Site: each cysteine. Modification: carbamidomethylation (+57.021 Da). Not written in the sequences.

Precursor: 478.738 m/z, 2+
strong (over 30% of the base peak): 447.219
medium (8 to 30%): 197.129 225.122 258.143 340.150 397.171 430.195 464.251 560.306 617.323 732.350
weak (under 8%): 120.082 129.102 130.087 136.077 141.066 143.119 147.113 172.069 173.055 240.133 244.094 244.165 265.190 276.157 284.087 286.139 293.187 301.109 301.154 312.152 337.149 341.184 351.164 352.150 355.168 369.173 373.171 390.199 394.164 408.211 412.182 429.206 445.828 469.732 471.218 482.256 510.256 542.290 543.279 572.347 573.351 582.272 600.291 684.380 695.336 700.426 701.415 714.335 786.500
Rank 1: [Gln->pyro-Glu]-QLDGLGNEK, 99%
PTMs: cyclisation to pyroglutamate on the N-terminus | Theoretical neutral mass: 955.4611 Da | Share of listed intensity explained: 81% | Observed mass: 955.461 Da | Residues the ladder does not order: Q1-L2
Peaks accounted for: {"y4": 447.219, "b4": 397.171, "y6": 617.323, "b2": 225.122, "b3": 340.150, "y5": 560.306, "a2": 197.129, "y7": 732.350, "y2-H2O": 258.143, "y4-NH3": 430.195, "y3": 390.199, "y2": 276.157, "y7-H2O": 714.335, "y4-H2O": 429.206, "int(LDG)": 286.139, "y1": 147.113, "y3-NH3": 373.171, "y1-H2O": 129.102, "a4": 369.173, "b5": 510.256, "int(DG)": 173.055, "y6-NH3": 600.291, "precursor-H2O++": 469.732, "int(NE)": 244.094, "y1-NH3": 130.087, "y5-NH3": 543.279, "y5-H2O": 542.290, "a3": 312.152}

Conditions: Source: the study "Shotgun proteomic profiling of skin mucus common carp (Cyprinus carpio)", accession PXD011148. Source organism: Cyprinus carpio. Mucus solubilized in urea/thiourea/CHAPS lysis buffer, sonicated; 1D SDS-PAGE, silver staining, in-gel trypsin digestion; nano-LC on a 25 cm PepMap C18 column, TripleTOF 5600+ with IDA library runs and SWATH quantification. Experimental condition: material: skin mucus; treatment: Ichthyophthirius multifiliis exposure by cohabitation; time: 1 day post-exposure; group: exposed 1 day. Digestion enzyme: trypsin. What were the spectra measured on? TripleTOF 5600.